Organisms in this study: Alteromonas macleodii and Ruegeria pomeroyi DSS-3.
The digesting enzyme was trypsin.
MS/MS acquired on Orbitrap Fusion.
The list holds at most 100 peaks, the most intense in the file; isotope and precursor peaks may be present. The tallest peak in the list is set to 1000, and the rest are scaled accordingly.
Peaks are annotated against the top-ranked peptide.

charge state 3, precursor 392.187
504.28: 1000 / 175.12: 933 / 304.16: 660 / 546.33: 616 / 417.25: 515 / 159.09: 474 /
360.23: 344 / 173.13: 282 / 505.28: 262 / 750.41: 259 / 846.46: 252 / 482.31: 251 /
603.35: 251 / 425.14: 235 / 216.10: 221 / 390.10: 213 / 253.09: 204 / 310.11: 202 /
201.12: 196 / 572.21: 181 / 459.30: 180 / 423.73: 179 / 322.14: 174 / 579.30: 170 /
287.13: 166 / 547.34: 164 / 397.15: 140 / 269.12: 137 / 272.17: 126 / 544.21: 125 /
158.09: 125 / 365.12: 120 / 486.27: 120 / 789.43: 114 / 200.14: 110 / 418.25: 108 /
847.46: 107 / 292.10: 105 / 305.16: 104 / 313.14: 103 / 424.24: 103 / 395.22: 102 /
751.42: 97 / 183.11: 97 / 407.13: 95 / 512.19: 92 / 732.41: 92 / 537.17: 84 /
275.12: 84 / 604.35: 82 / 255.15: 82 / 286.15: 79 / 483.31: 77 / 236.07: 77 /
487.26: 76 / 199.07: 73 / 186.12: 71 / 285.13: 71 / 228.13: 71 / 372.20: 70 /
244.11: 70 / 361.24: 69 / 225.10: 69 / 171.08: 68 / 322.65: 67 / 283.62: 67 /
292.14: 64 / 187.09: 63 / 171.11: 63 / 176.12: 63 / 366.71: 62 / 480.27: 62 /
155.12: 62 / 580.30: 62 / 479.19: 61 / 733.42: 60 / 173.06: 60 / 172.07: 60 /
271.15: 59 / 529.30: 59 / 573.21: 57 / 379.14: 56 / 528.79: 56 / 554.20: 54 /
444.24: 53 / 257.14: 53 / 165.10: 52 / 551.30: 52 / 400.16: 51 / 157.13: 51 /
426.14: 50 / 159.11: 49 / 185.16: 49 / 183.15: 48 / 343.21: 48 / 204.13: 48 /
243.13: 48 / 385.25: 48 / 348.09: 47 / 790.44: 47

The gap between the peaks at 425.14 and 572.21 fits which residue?
The spacing comes out at 147.07. That corresponds to phenylalanine (F), residue mass 147.07.

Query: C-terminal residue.
Arginine (R).

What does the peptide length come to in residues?
It contains 10 residues.

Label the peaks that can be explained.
{"504.28": "y4", "175.12": "y1", "304.16": "y2", "417.25": "y3", "505.28": "y4 13C", "750.41": "y6", "603.35": "y5", "425.14": "b4", "310.11": "internal GDH", "572.21": "b5", "287.13": "y2-NH3", "397.15": "a4", "544.21": "a5", "158.09": "y1-NH3", "486.27": "y4-H2O", "418.25": "y3 13C", "305.16": "y2 13C", "751.42": "y6 13C", "407.13": "b4-H2O", "732.41": "y6-H2O", "604.35": "y5 13C", "286.15": "y2-H2O", "176.12": "y1 13C", "733.42": "y6-H2O 13C", "173.06": "b2", "573.21": "b5 13C", "554.20": "b5-H2O", "444.24": "y7^2", "400.16": "internal DHF", "426.14": "b4 13C"}

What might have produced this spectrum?
DGDHFVSLER (prob. 99%)
Probable second peptide in the scan: TNLGGWSVGKR (3+, m/z 392.22): b2 216.10, y3 360.23, y4 459.30, y5 546.33, y7 789.43, y8 846.46